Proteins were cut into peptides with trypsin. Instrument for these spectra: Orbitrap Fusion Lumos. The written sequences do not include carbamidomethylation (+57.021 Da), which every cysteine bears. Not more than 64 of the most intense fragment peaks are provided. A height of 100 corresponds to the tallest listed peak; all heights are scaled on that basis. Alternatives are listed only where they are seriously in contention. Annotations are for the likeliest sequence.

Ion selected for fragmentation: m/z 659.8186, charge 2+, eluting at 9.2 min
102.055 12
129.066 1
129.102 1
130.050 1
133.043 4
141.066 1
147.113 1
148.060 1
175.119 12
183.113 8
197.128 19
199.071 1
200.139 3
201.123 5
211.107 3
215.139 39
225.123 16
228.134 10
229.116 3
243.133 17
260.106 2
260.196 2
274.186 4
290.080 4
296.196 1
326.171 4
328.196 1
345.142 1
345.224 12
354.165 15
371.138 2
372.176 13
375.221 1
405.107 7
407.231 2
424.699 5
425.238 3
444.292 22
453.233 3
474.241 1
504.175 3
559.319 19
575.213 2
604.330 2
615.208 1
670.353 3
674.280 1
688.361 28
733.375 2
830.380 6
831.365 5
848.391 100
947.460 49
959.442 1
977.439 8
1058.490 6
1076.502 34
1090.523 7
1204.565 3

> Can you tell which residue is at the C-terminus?
Arginine, symbol R.

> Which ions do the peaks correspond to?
{"y(7)": 848.39, "y(8)": 947.46, "a(2)": 215.14, "y(9)": 1076.50, "y(6)": 688.36, "y(4)": 444.29, "y(5)": 559.32, "b(2)": 243.13, "b(2)-H2O": 225.12, "b(3)-H2O": 354.17, "b(3)": 372.18, "y(3)": 345.22, "a(1)": 102.06, "y(1)": 175.12, "int. CED": 405.11, "y(7)-H2O": 830.38, "y(9)-H2O": 1058.49, "y(7)-NH3": 831.37, "int. EV-CO": 201.12, "y(7)++": 424.70, "Imm-C(cam)": 133.04, "y(2)": 274.19, "int. CE": 290.08, "int. VCED": 504.18, "int. EV-H2O": 211.11, "b(4)-H2O": 453.23, "int. EV": 229.12, "y(6)-H2O": 670.35, "int. VC": 260.11, "y(3)-NH3": 328.20}

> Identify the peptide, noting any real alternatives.
ELEVCEDVAVR, 99%